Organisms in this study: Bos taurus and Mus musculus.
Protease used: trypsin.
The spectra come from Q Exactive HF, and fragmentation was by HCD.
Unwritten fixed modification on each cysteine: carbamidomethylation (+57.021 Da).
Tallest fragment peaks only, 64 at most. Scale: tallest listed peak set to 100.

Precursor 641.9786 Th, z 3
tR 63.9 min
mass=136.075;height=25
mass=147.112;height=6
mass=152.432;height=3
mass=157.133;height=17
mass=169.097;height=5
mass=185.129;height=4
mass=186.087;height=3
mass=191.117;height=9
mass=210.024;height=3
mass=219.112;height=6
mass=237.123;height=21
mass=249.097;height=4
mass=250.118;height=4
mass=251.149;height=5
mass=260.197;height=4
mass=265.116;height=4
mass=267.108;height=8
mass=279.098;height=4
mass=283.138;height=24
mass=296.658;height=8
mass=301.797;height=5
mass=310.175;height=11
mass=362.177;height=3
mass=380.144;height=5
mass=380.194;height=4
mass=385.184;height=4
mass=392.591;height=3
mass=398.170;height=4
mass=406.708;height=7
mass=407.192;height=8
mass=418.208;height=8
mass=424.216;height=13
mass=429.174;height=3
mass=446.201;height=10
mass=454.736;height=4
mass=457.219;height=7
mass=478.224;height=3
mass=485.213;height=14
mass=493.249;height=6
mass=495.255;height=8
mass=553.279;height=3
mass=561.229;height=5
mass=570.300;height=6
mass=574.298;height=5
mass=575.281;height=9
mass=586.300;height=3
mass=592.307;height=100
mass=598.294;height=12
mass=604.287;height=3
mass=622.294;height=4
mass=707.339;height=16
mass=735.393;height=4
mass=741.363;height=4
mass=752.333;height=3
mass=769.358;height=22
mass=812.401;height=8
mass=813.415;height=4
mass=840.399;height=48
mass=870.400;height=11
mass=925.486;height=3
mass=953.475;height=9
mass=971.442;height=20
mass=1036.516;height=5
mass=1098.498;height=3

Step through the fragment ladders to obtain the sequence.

Since the precursor at m/z 641.9786 has charge 3+, its neutral mass is 1922.914 Da.

Reading the y ions from the C-terminus, with water plus a proton (19.018) as the start:
y1 147.112: +128.094 = K
y2 310.175: +163.063 = Y
y3 424.216: +114.041 = N
y4 495.255: +71.039 = A
y5 592.307: +97.052 = P
y6 707.339: +115.032 = D
y7 870.400: +163.061 = Y
y8 971.442: +101.042 = T
From the last y ion to the whole peptide (MH+): 952.48 = residues not identified by this step

b series | from N-terminus | start H+ (1.007):
b2 219.112: +218.105 = possibly A + F (order not shown)
b4 485.213: +266.101 = possibly E + H (order not shown)
b5 598.294: +113.081 = L/I
b7 769.358: +171.064 = possibly G + N (order not shown)
b8 840.399: +71.041 = A
b9 953.475: +113.076 = L/I

Putting the steps together: [gap 218.105][gap 266.101]L[gap 171.064]ALTYDPANYK. This is not a full sequence. L is written for L/I.

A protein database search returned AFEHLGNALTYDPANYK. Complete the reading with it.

The gap of 218.105 is AF, calculated 218.106.
The gap of 266.101 is EH, calculated 266.102.
The gap of 171.064 is GN, calculated 171.064.
Whole peptide: calculated 1922.916 Da, measured 1922.914.

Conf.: confident
Peaks accounted for: [(136.075, "immonium Y"), (147.112, "y(1)"), (157.133, "int(AL-CO)"), (169.097, "int(PA)"), (185.129, "int(AL)"), (186.087, "int(NA)"), (191.117, "a(2)"), (219.112, "b(2)"), (237.123, "int(TY-CO)"), (249.097, "int(EH-H2O)"), (251.149, "int(HL)"), (265.116, "int(TY)"), (267.108, "int(EH)"), (279.098, "int(YD)"), (283.138, "int(PAN)"), (296.658, "y(5)^2+"), (310.175, "y(2)"), (380.144, "int(TYD)"), (380.194, "int(EHL)"), (385.184, "b(7)^2+"), (407.192, "y(3)-NH3"), (424.216, "y(3)"), (446.201, "int(PANY)"), (457.219, "a(4)"), (478.224, "y(4)-NH3"), (485.213, "b(4)"), (495.255, "y(4)"), (570.300, "a(5)"), (575.281, "y(5)-NH3"), (592.307, "y(5)"), (598.294, "b(5)"), (707.339, "y(6)"), (741.363, "a(7)"), (752.333, "b(7)-NH3"), (769.358, "b(7)"), (812.401, "a(8)"), (840.399, "b(8)"), (870.400, "y(7)"), (925.486, "a(9)"), (953.475, "b(9)"), (971.442, "y(8)"), (1036.516, "b(10)-H2O")]